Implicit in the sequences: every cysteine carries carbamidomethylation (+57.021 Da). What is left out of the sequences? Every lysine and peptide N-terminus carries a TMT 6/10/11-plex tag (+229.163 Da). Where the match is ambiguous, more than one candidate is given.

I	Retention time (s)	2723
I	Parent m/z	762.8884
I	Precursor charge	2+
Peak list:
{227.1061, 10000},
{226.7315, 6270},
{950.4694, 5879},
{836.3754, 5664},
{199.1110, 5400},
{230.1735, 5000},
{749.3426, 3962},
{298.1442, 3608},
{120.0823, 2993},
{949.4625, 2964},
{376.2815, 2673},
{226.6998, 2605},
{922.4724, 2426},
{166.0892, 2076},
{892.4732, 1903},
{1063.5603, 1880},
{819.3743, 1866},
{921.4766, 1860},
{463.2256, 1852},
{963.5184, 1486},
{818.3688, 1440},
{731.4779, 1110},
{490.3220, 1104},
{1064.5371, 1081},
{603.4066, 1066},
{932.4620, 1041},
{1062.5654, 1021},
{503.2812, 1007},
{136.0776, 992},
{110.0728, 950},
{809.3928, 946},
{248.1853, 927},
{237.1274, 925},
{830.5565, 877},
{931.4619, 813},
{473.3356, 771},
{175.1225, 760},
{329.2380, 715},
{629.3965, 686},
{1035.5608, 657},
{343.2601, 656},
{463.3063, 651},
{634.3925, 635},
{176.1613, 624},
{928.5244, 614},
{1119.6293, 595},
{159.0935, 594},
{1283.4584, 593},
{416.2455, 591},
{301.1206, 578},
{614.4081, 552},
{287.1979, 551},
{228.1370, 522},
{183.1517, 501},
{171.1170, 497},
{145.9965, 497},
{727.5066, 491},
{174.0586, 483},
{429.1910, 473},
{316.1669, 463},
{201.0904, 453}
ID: GESMDSLLPEAF
Chance of being right: 99%
Modifications: only the fixed ones; Calculated mass: 1523.7381 Da; Precursor error: +15.9 ppm; Matched intensity: 35%; Cleavages seen: 9 of 11; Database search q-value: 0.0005; Precursor neutral mass: 1523.762 Da; Peptide ends: one end was not made by the enzyme; Order taken from the database: M4-D5, P9-E10
Peak identities:
immonium F 120.0823
y1 166.0892
cleaved tag 230.1735
y2 237.1274
b1 287.1979
int PEA 298.1442
b2 416.2455
y4 463.2256
b3 503.2812
b5 749.3426
b6-H2O 818.3688
b6 836.3754
a7 921.4766
b7-H2O 931.4619
b7 949.4625
b8 1062.5654

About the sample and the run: The specimen is from Arabidopsis thaliana. Recorded for this sample: material: whole seedlings. Protease used: trypsin. Recorded with HCD fragmentation (instrument: Q Exactive).